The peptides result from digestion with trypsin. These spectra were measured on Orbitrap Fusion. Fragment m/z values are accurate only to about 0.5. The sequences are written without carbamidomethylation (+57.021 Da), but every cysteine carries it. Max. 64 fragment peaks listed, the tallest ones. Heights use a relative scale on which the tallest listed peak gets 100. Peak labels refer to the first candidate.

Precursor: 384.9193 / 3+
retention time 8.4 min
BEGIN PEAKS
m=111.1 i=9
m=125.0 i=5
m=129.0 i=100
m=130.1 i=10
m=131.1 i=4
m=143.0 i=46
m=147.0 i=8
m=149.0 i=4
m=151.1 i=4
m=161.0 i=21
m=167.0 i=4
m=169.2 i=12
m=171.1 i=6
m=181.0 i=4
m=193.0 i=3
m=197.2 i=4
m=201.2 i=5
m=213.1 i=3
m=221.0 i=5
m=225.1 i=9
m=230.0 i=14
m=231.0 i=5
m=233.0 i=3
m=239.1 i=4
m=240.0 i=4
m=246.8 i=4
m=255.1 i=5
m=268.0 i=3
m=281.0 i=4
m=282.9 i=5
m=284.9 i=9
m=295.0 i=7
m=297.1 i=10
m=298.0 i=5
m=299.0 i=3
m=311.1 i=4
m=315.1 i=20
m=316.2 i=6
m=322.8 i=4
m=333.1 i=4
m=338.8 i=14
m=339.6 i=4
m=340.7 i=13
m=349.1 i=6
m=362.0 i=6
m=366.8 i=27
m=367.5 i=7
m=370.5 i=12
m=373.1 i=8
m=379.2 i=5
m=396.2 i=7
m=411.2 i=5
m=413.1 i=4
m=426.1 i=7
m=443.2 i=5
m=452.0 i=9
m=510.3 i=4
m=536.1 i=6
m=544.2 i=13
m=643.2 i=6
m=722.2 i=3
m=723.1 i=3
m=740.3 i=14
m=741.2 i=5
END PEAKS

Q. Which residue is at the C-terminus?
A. K (lysine).

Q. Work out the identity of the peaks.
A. y1 +K at 147.0; y3 +PA at 315.1; y4 +K at 443.2; y5 +T at 544.2; y6 +V at 643.2; y7 +P at 740.3; y7 2+ at 370.5; b3 2+ +KGV at 143.0; b5 +KP at 510.3; y1-H2O at 129.0; y3-H2O at 297.1; y7 iso1 at 741.2

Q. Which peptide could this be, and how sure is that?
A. KGVKPVTKPAK (0.99)

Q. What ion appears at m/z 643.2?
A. m/z: 643.2 | Ion: y6 | Description: the last 6 residues (VTKPAK), charge 1+

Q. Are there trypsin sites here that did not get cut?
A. missed=1; after K1.